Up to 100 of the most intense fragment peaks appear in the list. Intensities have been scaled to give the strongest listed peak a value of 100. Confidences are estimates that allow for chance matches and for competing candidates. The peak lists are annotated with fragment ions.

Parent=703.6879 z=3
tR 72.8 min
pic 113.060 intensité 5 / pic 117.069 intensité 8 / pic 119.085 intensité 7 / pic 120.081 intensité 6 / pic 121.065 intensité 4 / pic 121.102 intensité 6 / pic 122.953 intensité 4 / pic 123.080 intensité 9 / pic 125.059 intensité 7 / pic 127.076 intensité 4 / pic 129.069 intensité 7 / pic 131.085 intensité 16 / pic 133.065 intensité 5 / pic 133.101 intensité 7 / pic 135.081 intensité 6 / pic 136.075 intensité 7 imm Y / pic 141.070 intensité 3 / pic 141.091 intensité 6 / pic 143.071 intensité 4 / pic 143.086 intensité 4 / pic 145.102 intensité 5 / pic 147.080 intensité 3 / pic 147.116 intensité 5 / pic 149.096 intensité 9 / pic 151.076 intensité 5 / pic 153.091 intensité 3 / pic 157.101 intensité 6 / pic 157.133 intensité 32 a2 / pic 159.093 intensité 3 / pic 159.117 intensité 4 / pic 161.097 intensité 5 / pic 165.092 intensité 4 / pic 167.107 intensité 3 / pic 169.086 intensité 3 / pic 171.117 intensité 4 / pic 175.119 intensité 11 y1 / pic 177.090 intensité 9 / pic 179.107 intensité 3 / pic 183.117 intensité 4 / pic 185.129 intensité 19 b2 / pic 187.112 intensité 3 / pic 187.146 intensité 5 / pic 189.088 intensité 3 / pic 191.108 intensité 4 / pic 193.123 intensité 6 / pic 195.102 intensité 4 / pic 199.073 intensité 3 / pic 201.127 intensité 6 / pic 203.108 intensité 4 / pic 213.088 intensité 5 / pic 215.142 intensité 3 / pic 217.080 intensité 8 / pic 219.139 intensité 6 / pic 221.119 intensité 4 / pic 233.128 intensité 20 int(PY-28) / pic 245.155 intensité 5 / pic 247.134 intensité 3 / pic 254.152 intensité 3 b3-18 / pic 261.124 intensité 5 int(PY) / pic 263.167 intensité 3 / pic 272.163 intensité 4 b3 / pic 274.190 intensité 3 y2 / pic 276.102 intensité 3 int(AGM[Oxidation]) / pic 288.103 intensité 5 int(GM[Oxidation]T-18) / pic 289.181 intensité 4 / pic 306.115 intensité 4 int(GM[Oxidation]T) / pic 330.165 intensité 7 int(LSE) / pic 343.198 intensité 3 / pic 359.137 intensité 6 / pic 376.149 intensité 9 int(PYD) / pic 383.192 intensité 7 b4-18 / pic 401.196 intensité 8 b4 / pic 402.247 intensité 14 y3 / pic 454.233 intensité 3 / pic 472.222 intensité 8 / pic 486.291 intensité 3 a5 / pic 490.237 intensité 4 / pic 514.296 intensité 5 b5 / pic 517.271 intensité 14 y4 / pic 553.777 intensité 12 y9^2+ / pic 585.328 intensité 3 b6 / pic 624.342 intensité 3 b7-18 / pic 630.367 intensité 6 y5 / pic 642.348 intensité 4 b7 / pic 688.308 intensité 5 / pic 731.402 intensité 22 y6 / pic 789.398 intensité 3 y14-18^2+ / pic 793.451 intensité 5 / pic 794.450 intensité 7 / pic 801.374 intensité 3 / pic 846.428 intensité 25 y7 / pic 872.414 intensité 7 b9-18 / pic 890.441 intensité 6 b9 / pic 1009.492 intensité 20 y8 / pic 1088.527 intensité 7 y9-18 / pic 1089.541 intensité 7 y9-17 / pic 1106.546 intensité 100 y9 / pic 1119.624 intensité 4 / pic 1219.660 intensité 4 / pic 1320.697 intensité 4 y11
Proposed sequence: ALSEIAGM[Oxidation]TLPYDTLDQVR
How sure: 99%
Lower-ranked matches: none found
Mods: oxidation on M8
Elemental formula: C91H149N23O32S
Theoretical neutral mass: 2108.0460 Da
Mass error: -1.9 ppm
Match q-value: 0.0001
Protein match: NADH-ubiquinone oxidoreductase 75 kDa subunit, mitochondrial (NDUFS1, P28331)
Location: 625-643
Taxon: Homo sapiens
Precursor neutral mass: 2108.042 Da

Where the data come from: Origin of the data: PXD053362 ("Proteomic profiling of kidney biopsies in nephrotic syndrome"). The sample under study is from Homo sapiens. Sample conditions: material: laser-microdissected kidney biopsy tissue (FFPE); clinical group: idiopathic nephrotic syndrome. Enzymatic digestion was performed using trypsin. Recorded with HCD fragmentation (instrument: Orbitrap Exploris 480).